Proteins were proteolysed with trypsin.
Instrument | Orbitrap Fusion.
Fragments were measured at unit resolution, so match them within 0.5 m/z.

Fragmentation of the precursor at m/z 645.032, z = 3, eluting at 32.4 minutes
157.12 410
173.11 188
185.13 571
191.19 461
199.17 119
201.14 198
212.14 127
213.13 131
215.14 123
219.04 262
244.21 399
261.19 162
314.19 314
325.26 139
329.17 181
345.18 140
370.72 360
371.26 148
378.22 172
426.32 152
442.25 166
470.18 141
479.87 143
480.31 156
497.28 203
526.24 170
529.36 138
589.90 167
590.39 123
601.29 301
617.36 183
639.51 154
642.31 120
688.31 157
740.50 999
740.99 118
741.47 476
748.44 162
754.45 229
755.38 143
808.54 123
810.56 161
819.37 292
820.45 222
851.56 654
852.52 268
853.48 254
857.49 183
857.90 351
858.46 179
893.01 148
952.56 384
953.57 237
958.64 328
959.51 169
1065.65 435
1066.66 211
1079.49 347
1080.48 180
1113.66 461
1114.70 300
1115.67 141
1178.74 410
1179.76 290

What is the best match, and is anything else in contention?
  LAELDNVILTPHIGAQTK, probability 0.99

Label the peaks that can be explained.
157.12 [a2+]; 185.13 [b2+]; 314.19 [b3+]; 589.90 [y11++]; 617.36 [y6+]; 754.45 [y7+]; 810.56 [y15++]; 851.56 [y8+]; 852.52 [y8+ M+1]; 952.56 [y9+]; 953.57 [y9+ M+1]; 1065.65 [y10+]; 1066.66 [y10+ M+1]; 1178.74 [y11+]